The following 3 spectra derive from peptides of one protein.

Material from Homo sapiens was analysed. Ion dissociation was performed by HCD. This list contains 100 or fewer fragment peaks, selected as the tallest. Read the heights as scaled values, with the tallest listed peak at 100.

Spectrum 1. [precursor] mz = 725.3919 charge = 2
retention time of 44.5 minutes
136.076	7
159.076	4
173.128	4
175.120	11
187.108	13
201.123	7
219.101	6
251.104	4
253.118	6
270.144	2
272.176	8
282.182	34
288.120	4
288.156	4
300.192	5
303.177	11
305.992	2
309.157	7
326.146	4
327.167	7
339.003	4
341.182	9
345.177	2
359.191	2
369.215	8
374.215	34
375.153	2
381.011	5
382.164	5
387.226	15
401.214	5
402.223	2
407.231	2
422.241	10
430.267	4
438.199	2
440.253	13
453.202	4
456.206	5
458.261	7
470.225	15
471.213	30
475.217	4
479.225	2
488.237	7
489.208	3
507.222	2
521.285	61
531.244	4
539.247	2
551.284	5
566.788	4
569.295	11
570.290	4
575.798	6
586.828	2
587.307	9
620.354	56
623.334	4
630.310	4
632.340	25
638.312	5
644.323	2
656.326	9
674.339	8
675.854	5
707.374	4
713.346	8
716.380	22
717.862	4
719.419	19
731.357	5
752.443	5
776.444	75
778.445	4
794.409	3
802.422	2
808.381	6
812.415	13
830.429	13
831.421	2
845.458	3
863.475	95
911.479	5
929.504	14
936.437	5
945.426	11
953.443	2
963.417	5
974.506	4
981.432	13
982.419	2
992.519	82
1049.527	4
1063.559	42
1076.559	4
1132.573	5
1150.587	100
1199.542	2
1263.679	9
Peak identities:
y1 +R	175.120
y2 +Q	303.177
y3 +A	374.215
y4 +F	521.285
y5 +V	620.354
y6 +V	719.419
y7 +G	776.444
y8 +S	863.475
y9 +E	992.519
y10 +A	1063.559
y11 +S	1150.587
y11++	575.798
y12 +I	1263.679
y12++	632.340
y13++ +S	675.854
b2 +VS	187.108
b3 +I	300.192
b4 +S	387.226
b5 +A	458.261
b6 +E	587.307
b7 +S	674.339
b8 +G	731.357
b9 +V	830.429
b10 +V	929.504
b11 +F	1076.559
y8-H2O	845.458
y9-H2O	974.506
y11-H2O	1132.573
y11-H2O++	566.788
y12-H2O++	623.334
b3-H2O	282.182
b4-H2O	369.215
b5-H2O	440.253
b6-H2O	569.295
b7-H2O	656.326
b8-H2O	713.346
b9-H2O	812.415
b10-H2O	911.479
a5	430.267
parent-H2O++	716.380
int SA	159.076
int SI-CO	173.128
int SI	201.123
int SIS-H2O	270.144
int SAE	288.120
int SIS	288.156
int SISA	359.191
int SAES	375.153
Interpretation: VSISAESGVVFAQR, 99%

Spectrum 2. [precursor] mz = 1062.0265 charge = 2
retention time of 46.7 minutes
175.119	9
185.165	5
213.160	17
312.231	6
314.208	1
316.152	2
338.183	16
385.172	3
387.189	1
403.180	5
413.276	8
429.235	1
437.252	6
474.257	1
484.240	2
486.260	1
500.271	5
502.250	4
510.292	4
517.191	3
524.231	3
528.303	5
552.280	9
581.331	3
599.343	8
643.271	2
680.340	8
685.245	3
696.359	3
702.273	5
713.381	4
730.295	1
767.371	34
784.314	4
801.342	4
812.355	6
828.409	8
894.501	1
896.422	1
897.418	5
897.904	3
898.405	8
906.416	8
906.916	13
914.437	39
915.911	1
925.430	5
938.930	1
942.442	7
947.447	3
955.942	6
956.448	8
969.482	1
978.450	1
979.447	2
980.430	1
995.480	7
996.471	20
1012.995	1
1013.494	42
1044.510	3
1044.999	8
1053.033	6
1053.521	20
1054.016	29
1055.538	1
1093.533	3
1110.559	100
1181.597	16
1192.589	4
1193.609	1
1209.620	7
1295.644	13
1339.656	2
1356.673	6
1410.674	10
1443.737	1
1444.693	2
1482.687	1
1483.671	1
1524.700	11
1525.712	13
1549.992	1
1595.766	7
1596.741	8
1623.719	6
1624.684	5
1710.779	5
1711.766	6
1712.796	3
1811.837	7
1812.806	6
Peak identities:
y1 +R	175.119
y2 +Y	338.183
y3 +V	437.252
y4 +D	552.280
y5 +Q	680.340
y6 +S	767.371
y7 +F	914.437
y10 +APV	1181.597
y11 +N	1295.644
y12 +D	1410.674
y13 +N	1524.700
y14 +A	1595.766
y15 +D	1710.779
y16 +T	1811.837
y16++	906.416
y17++ +V	955.942
b2 +VL	213.160
b3 +V	312.231
b4 +T	413.276
b5 +D	528.303
b6 +A	599.343
b7 +N	713.381
b8 +D	828.409
b9 +N	942.442
b10 +A	1013.494
b11 +P	1110.559
b12 +V	1209.620
b13 +F	1356.673
b14 +S	1443.737
y7-H2O	896.422
y7-NH3	897.418
y16-NH3++	897.904
y17-NH3++	947.447
b5-H2O	510.292
b6-H2O	581.331
b7-NH3	696.359
b9-NH3	925.430
b10-H2O	995.480
b10-NH3	996.471
b11-NH3	1093.533
b12-NH3	1192.589
b13-NH3	1339.656
a2	185.165
parent-H2O++	1053.033
parent-NH3++	1053.521
int LVT	314.208
int VTD	316.152
int VTDA	387.189
int LVTD	429.235
y16++ isotope	906.916
y17++ isotope	956.448
parent-NH3++ isotope	1054.016
y13 isotope	1525.712
Interpretation: VLVTDANDNAPVFSQDVYR, 99%

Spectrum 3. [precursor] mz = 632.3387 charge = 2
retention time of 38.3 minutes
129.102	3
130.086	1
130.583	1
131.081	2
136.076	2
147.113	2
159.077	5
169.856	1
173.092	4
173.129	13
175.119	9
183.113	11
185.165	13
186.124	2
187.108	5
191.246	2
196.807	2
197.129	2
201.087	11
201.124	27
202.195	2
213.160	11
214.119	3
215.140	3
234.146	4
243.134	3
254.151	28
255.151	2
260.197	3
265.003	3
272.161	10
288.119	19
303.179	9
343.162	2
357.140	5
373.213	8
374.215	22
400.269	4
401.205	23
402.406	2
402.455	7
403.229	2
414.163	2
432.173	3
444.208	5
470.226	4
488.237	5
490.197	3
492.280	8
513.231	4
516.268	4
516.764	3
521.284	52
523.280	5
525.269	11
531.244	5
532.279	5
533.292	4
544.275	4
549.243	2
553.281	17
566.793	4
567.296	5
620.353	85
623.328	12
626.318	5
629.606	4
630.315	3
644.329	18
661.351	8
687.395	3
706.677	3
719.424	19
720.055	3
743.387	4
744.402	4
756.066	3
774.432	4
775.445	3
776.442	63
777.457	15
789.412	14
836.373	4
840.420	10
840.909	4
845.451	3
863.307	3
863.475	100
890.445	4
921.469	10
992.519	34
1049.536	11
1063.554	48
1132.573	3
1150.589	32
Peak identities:
y1 +R	175.119
y2 +Q	303.179
y3 +A	374.215
y4 +F	521.284
y5 +V	620.353
y6 +V	719.424
y7 +G	776.442
y8 +S	863.475
y9 +E	992.519
y10 +A	1063.554
y10++	532.279
y11 +S	1150.589
b2 +IS	201.124
b3 +A	272.161
b4 +E	401.205
b5 +S	488.237
b7 +GV	644.329
y10-H2O++	523.280
y11-H2O	1132.573
y11-H2O++	566.793
b2-H2O	183.113
b3-H2O	254.151
b5-H2O	470.226
b7-H2O	626.318
a2	173.129
parent-H2O++	623.328
int SA-CO	131.081
int SA	159.077
int AE-CO	173.092
int AE	201.087
int SAE	288.119
y11-H2O++ isotope	567.296
Interpretation: ISAESGVVFAQR, 99%

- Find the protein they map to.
  Protocadherin gamma-B4 (PCDHGB4, Q9UN71).

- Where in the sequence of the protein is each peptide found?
  VLVTDANDNAPVFSQDVYR (230-248), VSISAESGVVFAQR (503-516), ISAESGVVFAQR (505-516).

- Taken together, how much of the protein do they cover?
  Sequence coverage is 4% (33 of 923 residues).